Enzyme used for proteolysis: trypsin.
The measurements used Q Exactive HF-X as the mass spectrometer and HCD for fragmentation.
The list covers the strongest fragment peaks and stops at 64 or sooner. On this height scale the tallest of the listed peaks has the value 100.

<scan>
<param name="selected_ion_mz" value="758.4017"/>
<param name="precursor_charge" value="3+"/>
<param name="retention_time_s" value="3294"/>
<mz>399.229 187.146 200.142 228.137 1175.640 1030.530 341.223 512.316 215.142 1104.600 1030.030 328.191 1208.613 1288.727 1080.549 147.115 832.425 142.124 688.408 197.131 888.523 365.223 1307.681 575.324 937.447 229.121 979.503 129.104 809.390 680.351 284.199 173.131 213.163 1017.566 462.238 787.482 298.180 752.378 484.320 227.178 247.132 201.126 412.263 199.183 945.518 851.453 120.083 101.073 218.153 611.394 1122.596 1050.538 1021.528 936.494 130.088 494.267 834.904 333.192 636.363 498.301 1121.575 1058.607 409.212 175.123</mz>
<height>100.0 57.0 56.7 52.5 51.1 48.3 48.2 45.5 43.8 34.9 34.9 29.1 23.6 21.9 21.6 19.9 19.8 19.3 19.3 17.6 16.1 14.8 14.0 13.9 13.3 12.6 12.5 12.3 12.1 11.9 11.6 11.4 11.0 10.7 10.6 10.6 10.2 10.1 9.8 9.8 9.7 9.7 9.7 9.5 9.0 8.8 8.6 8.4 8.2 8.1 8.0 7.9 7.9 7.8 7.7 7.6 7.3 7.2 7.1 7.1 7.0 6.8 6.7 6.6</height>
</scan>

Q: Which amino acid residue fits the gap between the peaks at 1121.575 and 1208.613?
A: Gap 87.038: serine (S), residue mass 87.032.

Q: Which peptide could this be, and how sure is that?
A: ITTSGQQHLVSALQEWEFAK
How sure: very strong

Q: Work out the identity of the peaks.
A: 147.115 (y1+) | 218.153 (y2+) | 365.223 (y3+) | 494.267 (y4+) | 680.351 (y5+) | 809.390 (y6+) | 937.447 (y7+) | 1050.538 (y8+) | 1121.575 (y9+) | 1208.613 (y10+) | 1307.681 (y11+) | 979.503 (y17++) | 1030.030 (y18++) | 1080.549 (y19++) | 215.142 (b2+) | 129.104 (y1-H2O+) | 130.088 (y1-NH3+) | 200.142 (y2-H2O+) | 201.126 (y2-NH3+) | 197.131 (b2-H2O+) | 298.180 (b3-H2O+) | 187.146 (a2+) | 101.073 (Imm-Q) | 120.083 (Imm-F) | 1030.530 (y18++ 13C)